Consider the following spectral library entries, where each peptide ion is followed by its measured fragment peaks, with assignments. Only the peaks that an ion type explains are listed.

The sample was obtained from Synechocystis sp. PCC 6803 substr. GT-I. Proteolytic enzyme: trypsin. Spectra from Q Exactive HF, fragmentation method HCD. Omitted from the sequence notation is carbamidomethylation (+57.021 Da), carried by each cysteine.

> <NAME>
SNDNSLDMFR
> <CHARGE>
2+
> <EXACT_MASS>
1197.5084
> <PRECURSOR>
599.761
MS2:
[86.097, 0.72] [imm. L/I]
[87.056, 0.10] [imm. N]
[88.040, 0.09] [imm. D]
[120.081, 0.15] [imm. F]
[158.092, 0.07] [y1-NH3]
[174.087, 0.19] [a2]
[175.119, 0.49] [y1]
[184.072, 0.07] [b2-H2O]
[185.056, 0.30] [b2-NH3]
[201.124, 0.06] [int. SL]
[202.082, 0.84] [b2]
[229.118, 0.06] [int. LD]
[230.077, 0.20] [int. ND]
[299.098, 0.12] [b3-H2O]
[300.083, 0.25] [b3-NH3]
[305.161, 0.09] [y2-NH3]
[317.109, 0.29] [b3]
[322.187, 0.33] [y2]
[414.125, 0.11] [b4-NH3]
[453.228, 0.73] [y3]
[501.157, 0.11] [b5-NH3]
[568.255, 1.00] [y4]
[681.339, 0.61] [y5]
[768.371, 0.70] [y6]
[865.387, 0.17] [y7-NH3]
[882.414, 0.55] [y7]
[979.435, 0.07] [y8-H2O]
[980.417, 0.18] [y8-NH3]
[997.441, 0.73] [y8]
//
Match confidence: 0.99

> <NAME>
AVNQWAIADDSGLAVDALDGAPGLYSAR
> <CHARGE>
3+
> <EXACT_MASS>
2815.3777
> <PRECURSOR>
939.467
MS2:
[243.109, 0.08] [int. NQ]
[285.155, 0.03] [b3]
[286.140, 0.09] [int. AVD]
[333.187, 0.05] [y3]
[382.208, 0.07] [y7++]
[399.224, 0.02] [int. LAVD]
[413.215, 0.09] [b4]
[496.251, 0.10] [y4]
[571.300, 0.02] [a5]
[599.293, 0.12] [b5]
[653.301, 0.03] [b6-NH3]
[666.356, 0.07] [y6]
[670.331, 0.15] [b6]
[746.383, 0.02] [y7-NH3]
[763.410, 1.00] [y7]
[766.388, 0.10] [b7-NH3]
[783.415, 0.15] [b7]
[834.446, 0.08] [y8]
[854.449, 0.06] [b8]
[891.468, 0.49] [y9]
[988.483, 0.03] [y10-H2O]
[1006.496, 0.51] [y10]
[1119.577, 0.15] [y11]
[1190.614, 0.09] [y12]
[1210.546, 0.06] [b12-H2O]
[1211.528, 0.02] [b12-NH3]
[1228.559, 0.08] [b12]
[1305.640, 0.20] [y13]
[1341.649, 0.02] [b13]
[1404.702, 0.05] [y14]
[1412.674, 0.02] [b14]
[1475.743, 0.05] [y15]
//
Match confidence: 0.99